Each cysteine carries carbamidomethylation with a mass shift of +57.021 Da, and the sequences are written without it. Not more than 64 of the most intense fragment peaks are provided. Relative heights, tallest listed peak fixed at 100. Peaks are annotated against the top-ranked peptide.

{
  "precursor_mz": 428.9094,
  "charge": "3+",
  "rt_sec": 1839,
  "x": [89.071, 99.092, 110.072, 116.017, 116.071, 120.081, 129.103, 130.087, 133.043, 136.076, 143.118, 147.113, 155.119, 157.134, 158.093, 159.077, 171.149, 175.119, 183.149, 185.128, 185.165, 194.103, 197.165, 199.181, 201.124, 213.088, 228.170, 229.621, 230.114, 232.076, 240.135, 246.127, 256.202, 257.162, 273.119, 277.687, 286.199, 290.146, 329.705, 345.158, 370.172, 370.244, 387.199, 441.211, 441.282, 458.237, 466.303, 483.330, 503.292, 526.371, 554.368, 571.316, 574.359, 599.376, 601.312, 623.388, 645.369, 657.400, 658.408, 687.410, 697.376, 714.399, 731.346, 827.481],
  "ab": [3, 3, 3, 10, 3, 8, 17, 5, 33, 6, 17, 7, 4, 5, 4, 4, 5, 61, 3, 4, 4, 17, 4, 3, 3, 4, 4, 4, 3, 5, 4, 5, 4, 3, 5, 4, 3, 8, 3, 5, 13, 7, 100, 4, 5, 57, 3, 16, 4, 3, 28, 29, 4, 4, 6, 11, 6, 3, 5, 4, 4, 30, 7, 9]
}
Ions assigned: [(120.081, "b(2)-H2O++"), (133.043, "imm C(cam)"), (157.134, "internal IA-CO"), (158.093, "y(1)-NH3"), (175.119, "y(1)"), (185.128, "internal IA"), (194.103, "y(3)++"), (213.088, "internal PD"), (229.621, "y(4)++"), (232.076, "internal AC"), (240.135, "b(2)-NH3"), (257.162, "b(2)"), (273.119, "y(2)-NH3"), (277.687, "b(5)++"), (290.146, "y(2)"), (345.158, "internal IAC"), (370.172, "y(3)-NH3"), (370.244, "b(3)"), (387.199, "y(3)"), (441.211, "y(4)-NH3"), (458.237, "y(4)"), (466.303, "b(4)-NH3"), (483.330, "b(4)"), (526.371, "a(5)"), (554.368, "b(5)"), (571.316, "y(5)"), (697.376, "b(6)-NH3"), (714.399, "b(6)"), (731.346, "y(6)"), (827.481, "b(7)")]
Likeliest peptide: KQLIACLAPDR, confident
PTMs: only the fixed ones; Molecular formula: C55H97N17O16S; Calculated monoisotopic mass: 1283.7020 Da; Precursor mass error: +3.4 ppm; Share of listed intensity explained: 73%; Precursor neutral mass: 1283.706 Da; Order not fixed by the main ion series: K1-Q2

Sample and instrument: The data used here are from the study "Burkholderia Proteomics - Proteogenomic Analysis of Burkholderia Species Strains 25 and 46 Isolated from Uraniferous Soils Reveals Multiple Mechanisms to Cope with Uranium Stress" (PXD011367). Material from Burkholderia sp. H5.7(2011) was analysed. Sample details: strain: SRS-46; genome: SAMN08567954; material: cells; treatment: uranyl nitrate; dose: 1000 µM uranium; time: 1 day; medium: 4 M medium with 0.04% yeast extract. Enzymatic digestion was performed using trypsin. These spectra were measured on Q Exactive.